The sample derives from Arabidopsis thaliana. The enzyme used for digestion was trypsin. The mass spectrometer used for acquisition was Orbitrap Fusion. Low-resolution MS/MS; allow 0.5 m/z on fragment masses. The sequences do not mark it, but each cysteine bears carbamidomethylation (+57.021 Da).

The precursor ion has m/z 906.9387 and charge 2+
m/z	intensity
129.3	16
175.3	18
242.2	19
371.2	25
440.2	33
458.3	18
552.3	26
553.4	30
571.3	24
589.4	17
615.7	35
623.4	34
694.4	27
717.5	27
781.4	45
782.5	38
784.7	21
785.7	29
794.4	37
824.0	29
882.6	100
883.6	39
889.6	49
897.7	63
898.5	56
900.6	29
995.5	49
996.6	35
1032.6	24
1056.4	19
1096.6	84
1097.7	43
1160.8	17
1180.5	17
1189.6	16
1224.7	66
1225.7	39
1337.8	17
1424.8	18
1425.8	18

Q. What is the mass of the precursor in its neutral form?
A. The expression (m/z − 1.00728) × 2 evaluates to 1811.863 Da.

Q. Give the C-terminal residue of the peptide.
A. Arginine (R).

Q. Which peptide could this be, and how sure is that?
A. ETGTSLQTLTSAATM(ox)ER (confidence 99%)

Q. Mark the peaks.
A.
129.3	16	?
175.3	18	y1
242.2	19	?
371.2	25	b4-H2O
440.2	33	?
458.3	18	b5-H2O
552.3	26	y4
553.4	30	?
571.3	24	b6-H2O
589.4	17	b6
615.7	35	?
623.4	34	y5
694.4	27	y6
717.5	27	b7
781.4	45	y7
782.5	38	?
784.7	21	?
785.7	29	?
794.4	37	?
824.0	29	?
882.6	100	y8
883.6	39	y8+i
889.6	49	?
897.7	63	precursor-H2O^2
898.5	56	?
900.6	29	?
995.5	49	y9
996.6	35	y9+i
1032.6	24	b10
1056.4	19	?
1096.6	84	y10
1097.7	43	y10+i
1160.8	17	?
1180.5	17	?
1189.6	16	?
1224.7	66	y11
1225.7	39	y11+i
1337.8	17	y12
1424.8	18	y13
1425.8	18	y13+i

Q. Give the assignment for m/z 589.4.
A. The identity of the m/z 589.4 peak is b6: the first 6 residues (ETGTSL), charge 1+.

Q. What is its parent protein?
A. Transcription regulator (NOT1, F4HVV6), residues 1636 to 1652 (other genes whose proteins hold it: 4).

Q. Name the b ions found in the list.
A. b6, b7 and b10.